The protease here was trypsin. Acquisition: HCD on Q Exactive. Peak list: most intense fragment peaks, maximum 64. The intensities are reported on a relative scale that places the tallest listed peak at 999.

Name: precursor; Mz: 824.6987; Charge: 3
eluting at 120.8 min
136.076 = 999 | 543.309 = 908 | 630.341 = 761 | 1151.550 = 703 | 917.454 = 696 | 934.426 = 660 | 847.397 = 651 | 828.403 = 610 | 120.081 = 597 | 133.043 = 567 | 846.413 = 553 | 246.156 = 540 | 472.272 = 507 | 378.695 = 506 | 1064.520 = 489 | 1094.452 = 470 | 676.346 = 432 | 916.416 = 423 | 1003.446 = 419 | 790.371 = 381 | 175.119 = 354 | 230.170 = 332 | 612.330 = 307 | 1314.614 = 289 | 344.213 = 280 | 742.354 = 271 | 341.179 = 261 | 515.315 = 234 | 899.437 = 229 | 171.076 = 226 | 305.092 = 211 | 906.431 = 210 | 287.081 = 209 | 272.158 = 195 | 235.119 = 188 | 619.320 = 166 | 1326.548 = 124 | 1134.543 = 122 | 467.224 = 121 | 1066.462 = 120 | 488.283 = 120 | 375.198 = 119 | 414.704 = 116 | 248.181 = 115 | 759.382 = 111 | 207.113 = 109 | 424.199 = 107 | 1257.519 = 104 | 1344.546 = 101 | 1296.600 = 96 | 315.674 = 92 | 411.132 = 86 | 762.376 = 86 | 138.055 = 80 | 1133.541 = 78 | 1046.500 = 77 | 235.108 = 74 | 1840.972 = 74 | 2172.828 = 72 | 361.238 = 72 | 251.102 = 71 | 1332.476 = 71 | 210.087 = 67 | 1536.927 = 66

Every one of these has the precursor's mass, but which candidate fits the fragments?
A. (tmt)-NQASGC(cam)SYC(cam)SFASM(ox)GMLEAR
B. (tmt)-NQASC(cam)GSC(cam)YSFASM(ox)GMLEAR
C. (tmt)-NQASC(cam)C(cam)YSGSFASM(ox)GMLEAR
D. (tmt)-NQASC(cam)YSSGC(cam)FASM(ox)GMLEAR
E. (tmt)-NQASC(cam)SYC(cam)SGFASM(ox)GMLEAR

Option B.

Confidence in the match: highly likely
Annotation: imm. F at 120.08, imm. C(cam) at 133.04, imm. Y at 136.08, y1 at 175.12, int SF-CO at 207.11, intact tag at 230.17, int SF at 235.11, y2 at 246.16, int YS at 251.10, int SC(cam)G-H2O at 287.08, int SC(cam)G at 305.09, b1 at 344.21, y3 at 375.20, int SC(cam)Y at 411.13, b2 at 472.27, y4 at 488.28, a3 at 515.32, b3 at 543.31, b4-H2O at 612.33, y5 at 619.32, b4 at 630.34, y6 at 676.35, y7-CH4SO at 759.38, a5 at 762.38, b5 at 790.37, y8-CH4SO at 846.41, b6 at 847.40, a7 at 906.43, b7-H2O at 916.42, y9-CH4SO at 917.45, b7 at 934.43, y10-CH4SO at 1064.52, a8 at 1066.46, b8 at 1094.45, y11-CH4SO at 1151.55, b9 at 1257.52, y12-CH4SO at 1314.61, b10-H2O at 1326.55, b10 at 1344.55